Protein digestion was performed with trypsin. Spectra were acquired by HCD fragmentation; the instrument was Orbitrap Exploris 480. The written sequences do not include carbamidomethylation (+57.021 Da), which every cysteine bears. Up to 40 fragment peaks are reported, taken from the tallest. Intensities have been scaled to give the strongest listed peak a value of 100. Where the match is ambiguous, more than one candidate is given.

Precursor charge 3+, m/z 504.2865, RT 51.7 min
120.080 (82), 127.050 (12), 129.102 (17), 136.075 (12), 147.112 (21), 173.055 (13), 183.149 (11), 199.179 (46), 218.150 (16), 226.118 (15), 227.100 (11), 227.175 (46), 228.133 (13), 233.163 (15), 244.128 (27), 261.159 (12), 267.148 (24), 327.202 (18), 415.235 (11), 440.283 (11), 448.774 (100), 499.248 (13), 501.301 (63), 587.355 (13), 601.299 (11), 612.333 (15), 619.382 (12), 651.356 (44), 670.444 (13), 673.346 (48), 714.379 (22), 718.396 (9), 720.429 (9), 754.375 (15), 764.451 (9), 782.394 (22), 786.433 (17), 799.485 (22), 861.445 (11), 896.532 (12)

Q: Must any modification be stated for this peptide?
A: No, nothing to report.

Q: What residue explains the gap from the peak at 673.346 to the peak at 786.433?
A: Gap 113.087: leucine or isoleucine (L/I), residue mass 113.084.

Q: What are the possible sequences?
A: GDINVLLIGDPSVAK 99%

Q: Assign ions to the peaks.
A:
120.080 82 ?
127.050 12 ?
129.102 17 y1-H2O
136.075 12 ?
147.112 21 y1
173.055 13 b2
183.149 11 ?
199.179 46 ?
218.150 16 y2
226.118 15 ?
227.100 11 ?
227.175 46 ?
228.133 13 ?
233.163 15 ?
244.128 27 ?
261.159 12 ?
267.148 24 ?
327.202 18 INV internal
415.235 11 ?
440.283 11 INVL internal
448.774 100 ?
499.248 13 b5
501.301 63 y5
587.355 13 ?
601.299 11 ?
612.333 15 b6
619.382 12 ?
651.356 44 ?
670.444 13 ?
673.346 48 y7
714.379 22 ?
718.396 9 ?
720.429 9 ?
754.375 15 ?
764.451 9 ?
782.394 22 ?
786.433 17 y8
799.485 22 ?
861.445 11 ?
896.532 12 ?

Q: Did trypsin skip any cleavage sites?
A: Missed sites: 0.

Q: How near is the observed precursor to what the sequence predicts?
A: Expected m/z 504.2874; deviation -1.7 ppm.